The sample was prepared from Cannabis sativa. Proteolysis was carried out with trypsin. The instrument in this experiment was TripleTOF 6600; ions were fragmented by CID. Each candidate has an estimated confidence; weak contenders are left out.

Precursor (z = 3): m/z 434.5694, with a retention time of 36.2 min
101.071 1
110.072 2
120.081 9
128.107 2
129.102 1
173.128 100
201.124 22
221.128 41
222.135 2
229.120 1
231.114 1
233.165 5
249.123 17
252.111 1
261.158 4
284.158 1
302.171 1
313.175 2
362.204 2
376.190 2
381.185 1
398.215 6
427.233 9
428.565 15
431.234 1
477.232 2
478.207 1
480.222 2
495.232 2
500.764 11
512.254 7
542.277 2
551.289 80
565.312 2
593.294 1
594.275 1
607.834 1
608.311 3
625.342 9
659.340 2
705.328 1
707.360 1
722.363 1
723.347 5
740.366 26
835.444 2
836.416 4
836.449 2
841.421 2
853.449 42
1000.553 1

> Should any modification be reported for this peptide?
Negative.

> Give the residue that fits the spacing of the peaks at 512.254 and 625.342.
They sit 113.088 apart, and that matches leucine or isoleucine (L/I) (residue mass 113.084).

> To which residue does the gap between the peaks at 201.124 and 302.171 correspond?
Delta = 101.047; match: threonine (T) (residue mass 101.048).

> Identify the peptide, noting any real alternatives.
SLTFLDLNHNK [high]

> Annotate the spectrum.
261.158 is y(2)+; 398.215 is y(3)+; 512.254 is y(4)+; 625.342 is y(5)+; 313.175 is y(5)++; 740.366 is y(6)+; 853.449 is y(7)+; 427.233 is y(7)++; 500.764 is y(8)++; 551.289 is y(9)++; 607.834 is y(10)++; 201.124 is b(2)+; 302.171 is b(3)+; 129.102 is y(1)-H2O+; 381.185 is y(3)-NH3+; 495.232 is y(4)-NH3+; 608.311 is y(5)-NH3+; 722.363 is y(6)-H2O+; 723.347 is y(6)-NH3+; 835.444 is y(7)-H2O+; 836.416 is y(7)-NH3+; 542.277 is y(9)-H2O++; 284.158 is b(3)-H2O+; 431.234 is b(4)-H2O+; 659.340 is b(6)-H2O+; 173.128 is a(2)+; 428.565 is precursor-H2O+++; 221.128 is internal TF-CO; 229.120 is internal LD; 231.114 is internal TF-H2O; 249.123 is internal TF; 252.111 is internal NH; 376.190 is internal FLD; 477.232 is internal TFLD; 480.222 is internal DLNH; 110.072 is immonium H; 120.081 is immonium F

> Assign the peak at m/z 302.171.
For m/z 302.171, the assignment is b(3)+: the first 3 residues (SLT), charge 1+.

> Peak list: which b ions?
b2 and b3.

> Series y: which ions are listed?
y2, y3, y4, y5, y6, y7, y8, y9 and y10.